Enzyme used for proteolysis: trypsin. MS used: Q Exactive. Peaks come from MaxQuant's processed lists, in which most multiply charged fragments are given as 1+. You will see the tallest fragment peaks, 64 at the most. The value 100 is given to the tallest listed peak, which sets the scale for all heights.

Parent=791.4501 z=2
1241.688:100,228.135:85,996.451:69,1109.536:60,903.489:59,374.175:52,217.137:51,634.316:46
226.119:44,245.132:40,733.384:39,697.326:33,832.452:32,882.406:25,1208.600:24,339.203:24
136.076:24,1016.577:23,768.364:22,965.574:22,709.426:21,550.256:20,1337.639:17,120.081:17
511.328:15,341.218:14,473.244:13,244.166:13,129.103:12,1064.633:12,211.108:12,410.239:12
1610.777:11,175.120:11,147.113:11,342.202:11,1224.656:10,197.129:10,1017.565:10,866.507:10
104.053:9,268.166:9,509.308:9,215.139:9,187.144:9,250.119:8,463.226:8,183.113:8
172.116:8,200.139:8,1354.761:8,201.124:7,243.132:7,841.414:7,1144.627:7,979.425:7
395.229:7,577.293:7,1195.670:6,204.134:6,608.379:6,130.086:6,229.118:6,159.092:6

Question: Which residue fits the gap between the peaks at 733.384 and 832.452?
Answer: The gap comes to 99.068. The residue that fits is valine (V), residue mass 99.068.

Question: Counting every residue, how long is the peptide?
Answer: Residue count: 16.

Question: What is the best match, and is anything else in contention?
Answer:
1. LNLPQIAVVGSQSAGK, 99%

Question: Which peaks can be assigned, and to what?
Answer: 1241.688 is y13; 228.135 is b2; 903.489 is y10; 634.316 is y7; 733.384 is y8; 832.452 is y9; 339.203 is int LPQ; 1016.577 is y11; 341.218 is b3; 129.103 is y1-H2O; 211.108 is b2-NH3; 410.239 is int PQIA; 147.113 is y1; 1224.656 is y13-NH3; 509.308 is int PQIAV; 200.139 is a2; 1354.761 is y14; 1144.627 is y12; 577.293 is y6; 204.134 is y2; 608.379 is int PQIAVV; 130.086 is y1-NH3